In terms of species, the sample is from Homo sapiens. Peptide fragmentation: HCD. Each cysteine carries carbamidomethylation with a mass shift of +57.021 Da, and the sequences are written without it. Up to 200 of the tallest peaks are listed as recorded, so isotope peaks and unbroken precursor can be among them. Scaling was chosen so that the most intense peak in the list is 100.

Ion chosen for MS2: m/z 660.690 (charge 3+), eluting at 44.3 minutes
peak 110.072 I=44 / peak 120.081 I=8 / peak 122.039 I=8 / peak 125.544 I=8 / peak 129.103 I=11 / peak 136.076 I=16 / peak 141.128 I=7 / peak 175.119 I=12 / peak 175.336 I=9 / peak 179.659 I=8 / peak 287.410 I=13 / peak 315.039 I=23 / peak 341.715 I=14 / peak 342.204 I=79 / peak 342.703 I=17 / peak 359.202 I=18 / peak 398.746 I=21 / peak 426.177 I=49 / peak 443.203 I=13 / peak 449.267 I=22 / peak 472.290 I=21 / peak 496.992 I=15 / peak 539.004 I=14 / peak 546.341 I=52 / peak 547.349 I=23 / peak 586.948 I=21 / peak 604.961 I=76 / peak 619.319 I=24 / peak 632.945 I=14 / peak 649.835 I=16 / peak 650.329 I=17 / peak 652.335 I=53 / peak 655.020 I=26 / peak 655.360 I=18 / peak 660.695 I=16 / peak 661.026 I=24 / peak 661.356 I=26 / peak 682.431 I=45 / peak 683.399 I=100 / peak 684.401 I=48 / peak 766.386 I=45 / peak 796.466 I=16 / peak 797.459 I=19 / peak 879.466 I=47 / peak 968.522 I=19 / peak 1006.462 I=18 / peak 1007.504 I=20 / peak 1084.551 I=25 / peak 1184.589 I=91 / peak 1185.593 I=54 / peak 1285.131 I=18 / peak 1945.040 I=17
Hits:
- RLLYHITDGDNPLLSPR (strong)
Modifications: none | Molecular formula: C88H142N26O26 | Calculated mass: 1979.0589 Da | Share of listed intensity explained: 58% | Neutral mass: 1979.048 Da | Order not fixed by the main ion series: R1-Y4, G9-D10, P12-L13, S15-P16
Marked peaks:
y(1)	175.119
y(3)	359.202
y(4)	472.290
y(6)	682.431
y(6)^2	341.715
y(7)	796.466
y(9)	968.522
b(4)	546.341
b(5)	683.399
b(5)^2	342.204
b(6)^2	398.746
b(7)^2	449.267
b(10)	1184.589
b(11)^2	649.835
prec-17^3	655.020
prec^3	660.695
imm H	110.072
imm Y	136.076
b(5)^2 iso1	342.703
b(4) iso1	547.349
prec-17^3 iso1	655.360
prec^3 iso1	661.026
prec^3 iso2	661.356
b(5) iso1	684.401
b(10) iso1	1185.593